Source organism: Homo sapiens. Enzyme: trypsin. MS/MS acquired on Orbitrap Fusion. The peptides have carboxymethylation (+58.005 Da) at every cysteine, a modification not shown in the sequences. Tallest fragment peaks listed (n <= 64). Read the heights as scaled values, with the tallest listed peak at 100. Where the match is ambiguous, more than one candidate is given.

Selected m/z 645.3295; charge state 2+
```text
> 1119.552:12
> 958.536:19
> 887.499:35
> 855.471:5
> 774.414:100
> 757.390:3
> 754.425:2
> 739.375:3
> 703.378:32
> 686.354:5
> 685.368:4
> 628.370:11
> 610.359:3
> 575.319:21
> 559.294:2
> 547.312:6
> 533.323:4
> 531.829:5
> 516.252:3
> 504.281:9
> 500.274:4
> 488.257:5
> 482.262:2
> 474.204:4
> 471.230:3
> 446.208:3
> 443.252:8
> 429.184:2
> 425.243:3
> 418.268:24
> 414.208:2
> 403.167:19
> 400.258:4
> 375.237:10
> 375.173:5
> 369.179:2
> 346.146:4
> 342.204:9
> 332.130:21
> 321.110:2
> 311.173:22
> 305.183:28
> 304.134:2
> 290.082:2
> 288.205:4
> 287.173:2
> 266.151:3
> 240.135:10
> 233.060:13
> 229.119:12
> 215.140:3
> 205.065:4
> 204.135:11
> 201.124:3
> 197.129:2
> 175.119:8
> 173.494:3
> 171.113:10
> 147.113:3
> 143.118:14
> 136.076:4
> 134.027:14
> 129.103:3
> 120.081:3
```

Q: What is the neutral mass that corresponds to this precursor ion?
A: Take the m/z, subtract 1.00728, multiply what remains by 2, and you get 1288.644 Da.

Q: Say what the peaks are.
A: 143.118 [a2+] | 171.113 [b2+] | 175.119 [y1+] | 201.124 [int(SL)] | 205.065 [int(CA-CO)] | 233.060 [int(CA)] | 288.205 [y2+] | 304.134 [a3+] | 332.130 [b3+] | 346.146 [int(LCA)] | 375.173 [a4+] | 375.237 [y3+] | 403.167 [b4+] | 488.257 [a5+] | 504.281 [y4+] | 516.252 [b5+] | 575.319 [y5+] | 685.368 [y6-H2O+] | 686.354 [y6-NH3+] | 703.378 [y6+] | 757.390 [y7-NH3+] | 774.414 [y7+] | 887.499 [y8+] | 958.536 [y9+] | 1119.552 [y10+]

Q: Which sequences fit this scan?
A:
1) GLCAIAQAESLR (very high)

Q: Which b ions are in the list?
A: b2, b3, b4 and b5.